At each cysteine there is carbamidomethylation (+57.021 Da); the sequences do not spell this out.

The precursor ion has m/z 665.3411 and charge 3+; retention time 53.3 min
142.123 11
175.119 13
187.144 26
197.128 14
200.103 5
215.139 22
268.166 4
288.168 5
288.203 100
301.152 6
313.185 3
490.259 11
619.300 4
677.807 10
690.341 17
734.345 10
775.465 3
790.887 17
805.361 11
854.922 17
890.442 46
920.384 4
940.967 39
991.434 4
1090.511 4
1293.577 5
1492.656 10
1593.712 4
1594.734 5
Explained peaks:
y1	175.119
y2	288.203
y4	490.259
y5	619.300
y6	690.341
y7	805.361
y8	920.384
y9	991.434
y12²⁺	677.807
y13²⁺	734.345
y14²⁺	790.887
y15²⁺	854.922
y16²⁺	890.442
y17²⁺	940.967
b2	215.139
y5-H2O²⁺	301.152
b2-H2O	197.128
b3-H2O	268.166
a2	187.144
internal AQ	200.103
internal AQL	313.185
Peptide candidates:
#1 ITAQLLLLDADDAESDIR with a sodium ion in place of a proton (+21.982 Da); the site is not settled (confidence 90%)
Neutral mass: 1993.001 Da

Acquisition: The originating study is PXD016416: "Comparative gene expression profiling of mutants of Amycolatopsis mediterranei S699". The sample comes from Amycolatopsis mediterranei S699. enzyme=trypsin. What were the spectra measured on? Q Exactive.